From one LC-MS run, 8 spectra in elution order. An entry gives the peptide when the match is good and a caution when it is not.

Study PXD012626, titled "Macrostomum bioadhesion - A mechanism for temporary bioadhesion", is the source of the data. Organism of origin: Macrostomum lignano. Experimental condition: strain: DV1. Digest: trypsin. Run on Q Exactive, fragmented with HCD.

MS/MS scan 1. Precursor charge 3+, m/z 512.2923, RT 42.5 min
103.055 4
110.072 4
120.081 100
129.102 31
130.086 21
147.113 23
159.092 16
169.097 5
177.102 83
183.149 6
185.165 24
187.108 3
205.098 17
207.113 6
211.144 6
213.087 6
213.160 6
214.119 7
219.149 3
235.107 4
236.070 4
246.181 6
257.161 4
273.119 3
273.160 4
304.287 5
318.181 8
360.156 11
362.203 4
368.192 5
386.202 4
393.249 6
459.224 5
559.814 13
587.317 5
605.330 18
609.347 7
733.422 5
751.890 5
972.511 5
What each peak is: 147.11 = y1 +K | 246.18 = y2 +V | 393.25 = y3 +F | 605.33 = y5 +PD | 733.42 = y6 +K | 559.81 = y11++ | 609.35 = y12++ +V | 205.10 = b2 +GF | 318.18 = b3 +L | 129.10 = y1-H2O | 130.09 = y1-NH3 | 587.32 = y5-H2O | 177.10 = a2 | 185.17 = int LV-CO | 213.09 = int PD | 213.16 = int LV | 214.12 = int VGG | 273.12 = int GGAS | 360.16 = int PDF | 459.22 = int PDFV | 120.08 = imm F
Interpretation: GFLVGGASLKPDFVK, 99%

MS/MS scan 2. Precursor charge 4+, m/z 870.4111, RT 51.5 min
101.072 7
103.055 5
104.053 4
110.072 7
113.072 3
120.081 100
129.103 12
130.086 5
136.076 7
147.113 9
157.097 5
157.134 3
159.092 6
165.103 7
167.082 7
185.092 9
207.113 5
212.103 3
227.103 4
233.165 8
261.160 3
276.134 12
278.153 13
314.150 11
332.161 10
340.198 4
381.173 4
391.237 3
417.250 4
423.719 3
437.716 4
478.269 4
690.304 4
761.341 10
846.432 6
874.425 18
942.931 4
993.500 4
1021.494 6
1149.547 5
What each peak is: 147.11 = y1 +K | 278.15 = y2 +M | 391.24 = y3 +I | 478.27 = y4 +S | 942.93 = y17++ | 690.30 = b5 | 761.34 = b6 +A | 381.17 = b6++ | 874.43 = b7 +L | 437.72 = b7++ | 1021.49 = b8 +F | 1149.55 = b9 +Q | 129.10 = y1-H2O | 130.09 = y1-NH3 | 846.43 = a7 | 993.50 = a8 | 157.10 = int PS-CO | 167.08 = int PS-H2O | 185.09 = int PS | 227.10 = int PE | 233.17 = int LF-CO | 261.16 = int LF | 276.13 = int FQ | 314.15 = int PSF-H2O | 332.16 = int PSF | 101.07 = imm Q | 104.05 = imm M | 110.07 = imm H | 120.08 = imm F | 136.08 = imm Y
Interpretation: FRC(cam)PEALFQPSFLGMESSGIHETTYNSIMK isolated at M+1, 65%; FRC(cam)PEALFQPSFLGM(ox)ESSGIHETTFNSIMK isolated at M+1, 25%

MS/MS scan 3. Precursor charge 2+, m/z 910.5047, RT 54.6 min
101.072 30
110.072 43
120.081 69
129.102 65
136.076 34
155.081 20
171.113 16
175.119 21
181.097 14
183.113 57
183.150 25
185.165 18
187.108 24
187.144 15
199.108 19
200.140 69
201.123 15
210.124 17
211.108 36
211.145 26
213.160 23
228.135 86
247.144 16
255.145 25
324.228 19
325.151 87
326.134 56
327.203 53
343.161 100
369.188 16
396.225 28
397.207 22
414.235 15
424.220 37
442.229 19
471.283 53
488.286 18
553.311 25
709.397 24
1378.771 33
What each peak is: 255.15 = y2 +HV | 369.19 = y3 +N | 553.31 = y5 +LA | 709.40 = y7 +GV | 1378.77 = y14 | 228.14 = b2 +QV | 343.16 = b3 +D | 442.23 = b4 +V | 210.12 = b2-H2O | 211.11 = b2-NH3 | 325.15 = b3-H2O | 326.13 = b3-NH3 | 424.22 = b4-H2O | 101.07 = a1 | 200.14 = a2 | 414.24 = a4 | 171.11 = int IG | 181.10 = int PT-H2O | 183.11 = int SI-H2O | 185.17 = int VL-CO | 199.11 = int PT | 201.12 = int SI | 213.16 = int VL | 110.07 = imm H
Interpretation: QVDVPTLTGSIGVLANHV, 80%

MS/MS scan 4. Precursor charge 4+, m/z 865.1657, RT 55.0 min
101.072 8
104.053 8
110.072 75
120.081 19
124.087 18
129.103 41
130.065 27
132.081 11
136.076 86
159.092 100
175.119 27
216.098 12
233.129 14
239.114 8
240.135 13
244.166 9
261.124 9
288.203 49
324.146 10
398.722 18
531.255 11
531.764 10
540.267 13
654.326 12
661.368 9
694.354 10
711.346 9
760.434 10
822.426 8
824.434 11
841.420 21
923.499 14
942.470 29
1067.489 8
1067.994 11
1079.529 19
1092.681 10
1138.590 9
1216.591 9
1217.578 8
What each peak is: 175.12 = y1 +R | 288.20 = y2 +L | 694.35 = y5 +YNE | 841.42 = y6 +F | 942.47 = y7 +T | 1079.53 = y8 +H | 540.27 = y8++ | 1216.59 = y9 +H | 822.43 = y12++ +KIW | 1067.49 = y16++ | 261.12 = b2 +YP | 654.33 = b5 +IE(me)H | 711.35 = b6 +G | 824.43 = b7 +I | 923.50 = b8 +V | 1138.59 = b10 +TN | 233.13 = a2 | 216.10 = int TN | 239.11 = int HT | 324.15 = int WH | 661.37 = int PIE(me)HGI | 104.05 = imm M | 110.07 = imm H | 120.08 = imm F | 136.08 = imm Y | 159.09 = imm W | 1067.99 = y16++ iso1
Interpretation: YPIE(me)HGIVTNWDDMEKIWHHTFYNELR, 85%

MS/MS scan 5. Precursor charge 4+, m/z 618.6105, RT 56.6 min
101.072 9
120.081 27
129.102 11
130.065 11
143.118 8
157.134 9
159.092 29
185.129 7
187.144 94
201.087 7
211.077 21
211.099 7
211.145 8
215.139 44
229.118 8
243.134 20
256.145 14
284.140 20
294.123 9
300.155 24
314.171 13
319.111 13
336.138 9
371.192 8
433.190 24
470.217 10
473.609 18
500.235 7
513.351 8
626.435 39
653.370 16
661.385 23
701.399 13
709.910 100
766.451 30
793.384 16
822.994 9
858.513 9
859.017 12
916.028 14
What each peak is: 626.44 = y5 | 661.39 = y11++ | 709.91 = y12++ +P | 473.61 = y12+++ | 766.45 = y13++ +I | 822.99 = y14++ +I | 858.51 = y15++ +A | 916.03 = y16++ +D | 215.14 = b2 +TL | 701.40 = y12-NH3++ | 187.14 = a2 | 157.13 = int AL-CO | 185.13 = int AL | 201.09 = int EA | 211.15 = int IP | 229.12 = int LD | 243.13 = int IE | 300.16 = int ALD | 314.17 = int IEA | 371.19 = int ALDA | 859.02 = y15++ iso1
Interpretation: TLIEALDAIIPPERPTDKPLRL, 90%

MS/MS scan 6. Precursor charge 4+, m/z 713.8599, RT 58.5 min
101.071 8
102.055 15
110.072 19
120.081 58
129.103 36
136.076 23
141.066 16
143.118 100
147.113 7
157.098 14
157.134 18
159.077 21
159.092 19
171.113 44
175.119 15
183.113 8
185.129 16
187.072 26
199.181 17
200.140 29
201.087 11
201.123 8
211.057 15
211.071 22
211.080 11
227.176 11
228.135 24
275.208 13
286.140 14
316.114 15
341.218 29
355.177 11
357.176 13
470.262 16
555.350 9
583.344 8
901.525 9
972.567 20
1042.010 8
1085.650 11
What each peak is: 147.11 = y1 +K | 275.21 = y2 +K | 1042.01 = y17++ | 171.11 = b2 +AV | 129.10 = y1-H2O | 143.12 = a2 | 286.14 = int VGE | 316.11 = int GEE | 102.06 = imm E | 110.07 = imm H | 120.08 = imm F | 136.08 = imm Y
Interpretation: AVVGEEALSADDHLYLEFLNNFEKK isolated at M+1, 60%

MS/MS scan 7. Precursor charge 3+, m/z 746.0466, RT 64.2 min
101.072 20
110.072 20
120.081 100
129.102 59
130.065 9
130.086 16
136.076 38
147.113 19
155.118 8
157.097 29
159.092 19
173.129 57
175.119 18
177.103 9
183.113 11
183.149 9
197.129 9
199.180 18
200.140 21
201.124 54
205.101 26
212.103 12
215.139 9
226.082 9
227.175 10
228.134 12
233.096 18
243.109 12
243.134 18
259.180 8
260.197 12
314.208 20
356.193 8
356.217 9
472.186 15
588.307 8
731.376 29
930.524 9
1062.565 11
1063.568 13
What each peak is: 147.11 = y1 +K | 260.20 = y2 +I | 731.38 = y6 | 233.10 = b2 +TM | 588.31 = b5 +LEL | 129.10 = y1-H2O | 130.09 = y1-NH3 | 205.10 = a2 | 356.19 = int LNQ | 356.22 = int LEL | 472.19 = int PNME | 101.07 = imm Q | 120.08 = imm F
Interpretation: TMLELLNQLDGFQPNMEIK isolated at M+2, 90%

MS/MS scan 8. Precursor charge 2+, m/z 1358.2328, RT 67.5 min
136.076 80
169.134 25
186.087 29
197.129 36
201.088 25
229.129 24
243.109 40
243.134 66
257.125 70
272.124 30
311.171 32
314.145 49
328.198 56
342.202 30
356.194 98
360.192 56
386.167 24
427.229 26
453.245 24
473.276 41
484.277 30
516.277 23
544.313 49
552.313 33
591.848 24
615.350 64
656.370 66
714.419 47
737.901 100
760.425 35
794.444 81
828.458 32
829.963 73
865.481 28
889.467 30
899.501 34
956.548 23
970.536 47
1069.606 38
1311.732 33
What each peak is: 516.28 = y6 | 356.19 = b5 | 453.25 = b6 +P | 552.31 = b7 +V | 828.46 = b9 +YL | 899.50 = b10 +A | 970.54 = b11 +A | 1069.61 = b12 +V | 1311.73 = b14 +LE | 257.13 = y3-H2O | 314.15 = y4-H2O | 386.17 = y5-NH3 | 328.20 = a5 | 186.09 = int GAG | 243.11 = int AGN | 272.12 = int AAE | 342.20 = int VLE | 360.19 = int PVY | 473.28 = int PVYL | 544.31 = int PVYLA | 615.35 = int PVYLAA | 136.08 = imm Y
Interpretation: VGAGAPVYLAAVLEYLAAEVLELAGNAA, 90%